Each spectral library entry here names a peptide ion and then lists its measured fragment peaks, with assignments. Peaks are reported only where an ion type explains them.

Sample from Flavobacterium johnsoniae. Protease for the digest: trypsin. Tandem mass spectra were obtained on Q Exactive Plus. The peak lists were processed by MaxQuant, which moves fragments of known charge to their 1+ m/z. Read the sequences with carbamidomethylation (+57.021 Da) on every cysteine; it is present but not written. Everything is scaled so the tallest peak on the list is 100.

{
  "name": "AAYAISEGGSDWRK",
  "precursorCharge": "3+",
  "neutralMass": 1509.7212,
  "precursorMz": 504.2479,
  "masses": [115.087,129.102,130.086,136.076,143.082,147.113,306.146,377.182,489.294,603.299,748.373,805.396,916.430,934.438,1021.470,1134.556,1368.653],
  "heights": [22,6,3,78,12,5,13,3,20,14,6,48,9,25,100,33,15],
  "ann": ["a2","y1-H2O","y1-NH3","Y immonium","b2","y1","b3","b4","y3","y11²⁺","y6","y7","y8-H2O","y8","y9","y10","y12"]
}
Confidence in the match: 99%

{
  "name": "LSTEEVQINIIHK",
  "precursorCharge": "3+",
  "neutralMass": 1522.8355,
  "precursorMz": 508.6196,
  "masses": [110.072,129.103,130.086,147.113,173.129,201.124,266.161,284.171,360.139,397.256,447.174,482.801,538.310,624.389,737.463,848.498,865.528,964.590,1093.622],
  "heights": [33,26,23,47,65,55,28,65,49,28,27,18,23,88,100,54,85,48,50],
  "ann": ["H immonium","y1-H2O","y1-NH3","y1","a2","b2","y2-H2O","y2","int TEE","y3","int STEE","y8²⁺","y9-H2O²⁺","y5","y6","y7-NH3","y7","y8","y9"]
}
Confidence in the match: 99%

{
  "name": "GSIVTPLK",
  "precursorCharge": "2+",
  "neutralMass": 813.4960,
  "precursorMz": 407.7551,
  "masses": [60.045,70.066,72.081,74.061,84.081,86.097,117.066,129.102,130.086,145.061,147.113,173.128,185.164,201.124,213.160,240.133,258.144,260.196,312.190,326.723,357.250,458.296,557.364,670.451],
  "heights": [2,9,25,2,9,100,6,19,2,5,18,10,7,4,4,11,2,7,3,3,21,17,19,2],
  "ann": ["S immonium","P immonium","V immonium","T immonium","K-NH3 immonium","L/I immonium","a2","y1-H2O","y1-NH3","b2","y1","int SI-CO","int IV-CO","int SI","int IV","b3-H2O","b3","y2","int TPL","y6-H2O²⁺","y3","y4","y5","y6"]
}
Confidence in the match: 99%

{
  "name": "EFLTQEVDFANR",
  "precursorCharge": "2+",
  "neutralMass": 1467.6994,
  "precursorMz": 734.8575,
  "masses": [102.055,120.081,175.118,187.143,215.139,249.123,258.107,277.119,372.189,507.265,622.289,721.357,850.401,978.462,1079.509],
  "heights": [21,100,25,21,40,32,10,43,10,35,31,22,78,34,84],
  "ann": ["a1","F immonium","y1","int LT-CO","int LT","a2","int QE","b2","b3-H2O","y4","y5","y6","y7","y8","y9"]
}
Confidence in the match: 99%